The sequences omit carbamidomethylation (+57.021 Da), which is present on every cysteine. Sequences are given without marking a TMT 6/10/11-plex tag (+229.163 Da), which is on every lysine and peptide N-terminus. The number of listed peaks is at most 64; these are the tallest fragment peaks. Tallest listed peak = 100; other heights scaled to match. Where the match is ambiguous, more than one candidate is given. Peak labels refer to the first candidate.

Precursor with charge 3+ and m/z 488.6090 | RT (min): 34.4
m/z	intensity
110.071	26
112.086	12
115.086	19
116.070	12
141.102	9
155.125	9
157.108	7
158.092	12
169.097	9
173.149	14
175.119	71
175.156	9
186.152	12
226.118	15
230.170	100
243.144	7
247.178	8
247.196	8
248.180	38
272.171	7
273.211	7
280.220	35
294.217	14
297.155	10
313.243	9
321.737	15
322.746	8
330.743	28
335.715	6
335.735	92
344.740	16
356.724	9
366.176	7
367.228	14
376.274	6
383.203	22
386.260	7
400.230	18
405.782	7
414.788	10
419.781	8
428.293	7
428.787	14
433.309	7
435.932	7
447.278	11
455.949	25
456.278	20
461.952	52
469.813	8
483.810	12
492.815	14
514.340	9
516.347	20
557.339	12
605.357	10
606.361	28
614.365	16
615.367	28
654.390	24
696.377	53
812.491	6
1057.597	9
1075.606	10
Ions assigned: 112.086 imm R-NH3, 157.108 y1-H2O, 158.092 y1-NH3, 175.119 y1, 230.170 whole tag, 294.217 b1²⁺, 297.155 internal-PAQ, 335.735 b2-H3PO4²⁺, 383.203 y3-NH3, 400.230 y3, 419.781 b4-H3PO4²⁺, 455.949 precursor-H3PO4³⁺, 483.810 b5-H3PO4²⁺, 696.377 y6
Proposed peptide: KT(ph)PAQPQR (confidence 99%)
Chemical formula: C55[13C]8H109N16[15N]2O19P
Monoisotopic mass: 1462.8063 Da
Error: -0.8 ppm
Share of listed intensity explained: 40%
Cleavages seen: 4 of 7
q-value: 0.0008
Protein: Targeting protein for Xklp2 (TPX2, Q9ULW0)
Residues: 112-119
Neutral mass: 1462.805 Da

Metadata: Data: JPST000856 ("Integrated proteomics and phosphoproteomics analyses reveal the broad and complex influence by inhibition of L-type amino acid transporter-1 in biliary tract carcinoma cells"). organism=Homo sapiens. Sample details: strain: HuCCT1; material: biliary tract cancer cells; extract: IMAC phosphopeptide enrichment. Proteolysis: trypsin. Instrument of acquisition: Q Exactive.